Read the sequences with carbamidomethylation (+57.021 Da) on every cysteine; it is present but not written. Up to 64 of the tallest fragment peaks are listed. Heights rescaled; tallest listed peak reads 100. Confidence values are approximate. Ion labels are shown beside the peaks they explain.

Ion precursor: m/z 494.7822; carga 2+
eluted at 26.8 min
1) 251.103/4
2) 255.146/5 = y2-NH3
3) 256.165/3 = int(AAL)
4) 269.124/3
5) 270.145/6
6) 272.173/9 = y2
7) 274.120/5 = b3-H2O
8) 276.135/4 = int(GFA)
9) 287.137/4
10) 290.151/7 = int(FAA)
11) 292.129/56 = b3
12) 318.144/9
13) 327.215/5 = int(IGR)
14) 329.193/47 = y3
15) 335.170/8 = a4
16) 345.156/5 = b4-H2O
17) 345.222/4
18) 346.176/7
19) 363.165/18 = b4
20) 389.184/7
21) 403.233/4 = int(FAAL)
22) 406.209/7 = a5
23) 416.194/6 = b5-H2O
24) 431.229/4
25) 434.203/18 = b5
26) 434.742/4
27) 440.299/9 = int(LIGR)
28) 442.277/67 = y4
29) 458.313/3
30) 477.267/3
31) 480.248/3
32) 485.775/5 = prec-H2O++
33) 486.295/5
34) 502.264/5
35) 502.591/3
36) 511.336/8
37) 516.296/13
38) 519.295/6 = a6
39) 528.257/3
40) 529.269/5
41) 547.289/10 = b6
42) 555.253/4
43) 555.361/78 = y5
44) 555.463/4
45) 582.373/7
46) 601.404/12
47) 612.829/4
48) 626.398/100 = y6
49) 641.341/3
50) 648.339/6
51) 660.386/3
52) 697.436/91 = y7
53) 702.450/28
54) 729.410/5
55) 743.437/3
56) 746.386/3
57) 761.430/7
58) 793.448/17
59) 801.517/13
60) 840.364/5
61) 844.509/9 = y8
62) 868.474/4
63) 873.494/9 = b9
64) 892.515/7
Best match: SGFAALIGRP
Conf.: almost certain, 99%
PTMs: none
Formula: C45H73N13O12
Taxon: Myxococcus xanthus
Specificity: one end was not made by the enzyme
Stretches of unproven order: S1-G2

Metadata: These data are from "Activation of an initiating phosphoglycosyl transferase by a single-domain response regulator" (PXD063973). Sample from Myxococcus xanthus DK 1622. Sample details: strain: DK1622 background; material: cells. Protease used: trypsin. Measured on Orbitrap Exploris 480 (HCD).